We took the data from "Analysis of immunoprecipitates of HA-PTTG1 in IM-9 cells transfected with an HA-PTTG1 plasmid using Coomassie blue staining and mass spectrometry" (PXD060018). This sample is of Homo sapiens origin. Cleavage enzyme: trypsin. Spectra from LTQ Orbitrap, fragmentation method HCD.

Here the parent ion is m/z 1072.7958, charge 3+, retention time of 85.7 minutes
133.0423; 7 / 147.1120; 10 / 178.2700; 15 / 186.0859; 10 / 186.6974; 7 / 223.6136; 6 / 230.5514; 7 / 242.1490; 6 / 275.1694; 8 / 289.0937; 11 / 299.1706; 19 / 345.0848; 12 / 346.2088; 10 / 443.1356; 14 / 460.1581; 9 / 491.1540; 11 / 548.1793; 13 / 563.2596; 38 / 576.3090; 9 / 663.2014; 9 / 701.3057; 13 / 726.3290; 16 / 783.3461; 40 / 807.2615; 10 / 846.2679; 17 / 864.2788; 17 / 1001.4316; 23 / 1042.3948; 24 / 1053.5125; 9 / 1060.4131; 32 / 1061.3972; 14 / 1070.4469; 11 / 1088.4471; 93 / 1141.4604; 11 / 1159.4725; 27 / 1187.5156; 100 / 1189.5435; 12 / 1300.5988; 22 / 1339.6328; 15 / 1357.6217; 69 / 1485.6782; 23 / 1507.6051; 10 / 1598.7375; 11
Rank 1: DSC(+57.02)QGDSGGPVVC(+57.02)NGQLQGIVSW(+31.99)GYGC(+57.02)AQK
Probability correct: 90%
Mods: carbamidomethylation on C3, carbamidomethylation on C13, dioxidation on W23 and carbamidomethylation on C27
Molecular formula: C131H202N40O49S3
Error: -1.6 ppm
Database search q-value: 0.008
Precursor neutral mass: 3215.366 Da
Residues the ladder does not order: D1-Q4, S7-G8, P10-V11, C13-Q16, G26-C27
Peak annotations: 1187.5156: y10, 1088.4471: y9, 1357.6217: y12, 783.3461: y7, 563.2596: y5, 1060.4131: b11, 1159.4725: b12, 1042.3948: b11-H2O, 1485.6782: y13, 1001.4316: y8, 1300.5988: y11, 299.1706: internal GQL, 864.2788: b9, 846.2679: b9-H2O, 726.3290: y6, 1339.6328: y12-H2O, 548.1793: b5, 345.0848: b3-H2O, 1070.4469: y9-H2O, 1598.7375: y14, 1141.4604: b12-H2O, 491.1540: b4, 186.0859: internal QG, 807.2615: b8, 147.1120: y1, 346.2088: y3, 663.2014: b6, 460.1581: internal C(+57.02)NGQ, 275.1694: y2, 133.0423: immonium C(cam), 242.1490: internal QL